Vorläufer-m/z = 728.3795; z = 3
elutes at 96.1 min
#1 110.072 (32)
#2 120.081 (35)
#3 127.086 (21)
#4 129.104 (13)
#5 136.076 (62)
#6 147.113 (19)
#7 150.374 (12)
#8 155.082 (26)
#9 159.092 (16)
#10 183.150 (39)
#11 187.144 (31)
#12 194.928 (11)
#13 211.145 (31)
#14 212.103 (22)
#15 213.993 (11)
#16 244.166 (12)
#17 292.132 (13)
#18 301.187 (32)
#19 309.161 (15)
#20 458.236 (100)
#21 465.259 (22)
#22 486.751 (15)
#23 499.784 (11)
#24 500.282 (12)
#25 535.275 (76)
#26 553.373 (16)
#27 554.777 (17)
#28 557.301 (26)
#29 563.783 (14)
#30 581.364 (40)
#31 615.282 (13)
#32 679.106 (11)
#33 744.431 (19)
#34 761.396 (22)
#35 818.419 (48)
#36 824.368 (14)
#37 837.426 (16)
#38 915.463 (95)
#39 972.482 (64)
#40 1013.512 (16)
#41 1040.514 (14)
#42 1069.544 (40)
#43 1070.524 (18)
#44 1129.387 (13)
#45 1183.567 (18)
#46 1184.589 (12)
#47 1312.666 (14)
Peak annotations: y1 +K (147.113), y2 +P (244.166), y3 +G (301.187), y5 +AQ (500.282), y6 +G (557.301), y8 +GF (761.396), y9 +G (818.419), y10 +P (915.463), y10^2 (458.236), y11 +G (972.482), y11^2 (486.751), y12 +P (1069.544), y12^2 (535.275), y13^2 +G (563.783), y14 +G (1183.567), b2 +PI (211.145), b6 (581.364), b7 +Y (744.431), y1-H2O (129.104), a2 (183.150), a6 (553.373), internal GP-CO (127.086), internal GP (155.082), internal GGP (212.103), immonium F (120.081), immonium Y (136.076)
Leading candidate: PIISGLYQGAGGPGPGGFGAQGPK, firm
Elemental formula: C99H151N27O29
Matched intensity: 73%
Bonds covered: 15 of 23
Measured neutral mass: 2182.117 Da
Peptide ends: one end was not made by the enzyme

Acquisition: The enzyme used for digestion was trypsin. Peptides were fragmented with HCD.